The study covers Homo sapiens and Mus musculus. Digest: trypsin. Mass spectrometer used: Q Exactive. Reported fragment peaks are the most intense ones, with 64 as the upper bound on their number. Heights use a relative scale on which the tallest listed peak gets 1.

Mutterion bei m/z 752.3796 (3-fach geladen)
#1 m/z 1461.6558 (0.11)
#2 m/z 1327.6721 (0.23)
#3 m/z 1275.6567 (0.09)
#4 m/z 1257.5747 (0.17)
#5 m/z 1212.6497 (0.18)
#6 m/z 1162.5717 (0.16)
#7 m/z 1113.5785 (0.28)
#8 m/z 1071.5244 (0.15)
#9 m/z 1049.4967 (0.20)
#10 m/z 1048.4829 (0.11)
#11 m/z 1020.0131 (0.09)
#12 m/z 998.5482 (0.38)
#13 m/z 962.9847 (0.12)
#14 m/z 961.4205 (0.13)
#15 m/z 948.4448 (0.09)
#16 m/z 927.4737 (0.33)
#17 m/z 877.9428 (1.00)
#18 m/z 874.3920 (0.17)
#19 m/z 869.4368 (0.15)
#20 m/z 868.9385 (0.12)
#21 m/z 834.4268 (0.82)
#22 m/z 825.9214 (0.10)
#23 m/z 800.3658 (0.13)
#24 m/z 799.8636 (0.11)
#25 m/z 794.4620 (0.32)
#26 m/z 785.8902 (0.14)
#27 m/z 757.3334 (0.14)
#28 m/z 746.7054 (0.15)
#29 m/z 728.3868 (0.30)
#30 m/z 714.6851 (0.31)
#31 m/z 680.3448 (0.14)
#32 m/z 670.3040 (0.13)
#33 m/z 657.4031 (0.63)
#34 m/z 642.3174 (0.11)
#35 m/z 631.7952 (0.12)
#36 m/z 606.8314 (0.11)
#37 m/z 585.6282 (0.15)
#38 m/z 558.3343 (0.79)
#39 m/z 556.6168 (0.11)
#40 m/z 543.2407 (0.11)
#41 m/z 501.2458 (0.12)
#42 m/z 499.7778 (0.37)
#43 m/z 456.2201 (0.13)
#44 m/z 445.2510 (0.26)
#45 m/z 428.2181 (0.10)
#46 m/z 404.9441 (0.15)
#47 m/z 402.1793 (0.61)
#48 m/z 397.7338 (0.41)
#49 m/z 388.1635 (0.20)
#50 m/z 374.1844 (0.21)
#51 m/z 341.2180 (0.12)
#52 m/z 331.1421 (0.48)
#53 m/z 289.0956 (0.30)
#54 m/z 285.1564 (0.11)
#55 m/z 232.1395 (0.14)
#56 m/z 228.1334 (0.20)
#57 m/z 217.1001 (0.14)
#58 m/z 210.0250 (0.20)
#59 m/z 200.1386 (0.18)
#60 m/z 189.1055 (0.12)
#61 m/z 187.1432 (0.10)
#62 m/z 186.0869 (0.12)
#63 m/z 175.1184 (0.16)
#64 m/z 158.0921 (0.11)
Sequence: ICNAVSPDKDVDGFHVINVGR
Confidence: almost certain
Runners-up: none found
Chemical formula: C97H155N29O31S
Theoretical neutral mass: 2254.1165 Da
Bond coverage: 17 of 20
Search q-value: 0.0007
Protein: Bifunctional methylenetetrahydrofolate dehydrogenase/cyclohydrolase, mitochondrial (MTHFD2, P13995)
Protein positions: 144-164
Species: Homo sapiens
Precursor neutral mass: 2254.117 Da
Assignments:
y1 175.1184
y2 232.1395
y4 445.2510
y5 558.3343
y6 657.4031
y7 794.4620
y7^2 397.7338
y9 998.5482
y9^2 499.7778
y10 1113.5785
y11 1212.6497
y11^2 606.8314
y12 1327.6721
y13^2 728.3868
y15^2 834.4268
y16^2 877.9428
y17^2 927.4737
y19^2 1020.0131
y19^3 680.3448
y20^2 1071.5244
y20^3 714.6851
b2 217.1001
b3 331.1421
b4 402.1793
b5 501.2458
b8 800.3658
b12 1257.5747
b14 1461.6558
b15^2 799.8636
y1-NH3 158.0921
y15-NH3^2 825.9214
y16-H2O^2 868.9385
y16-NH3^2 869.4368
b9-NH3^2 456.2201
a2 189.1055
a4 374.1844
precursor-NH3^3 746.7054
NA internal 186.0869
IN-CO internal 200.1386
IN internal 228.1334
NAV internal 285.1564
CNA internal 289.0956
CNAV internal 388.1635
PDKDVD internal 670.3040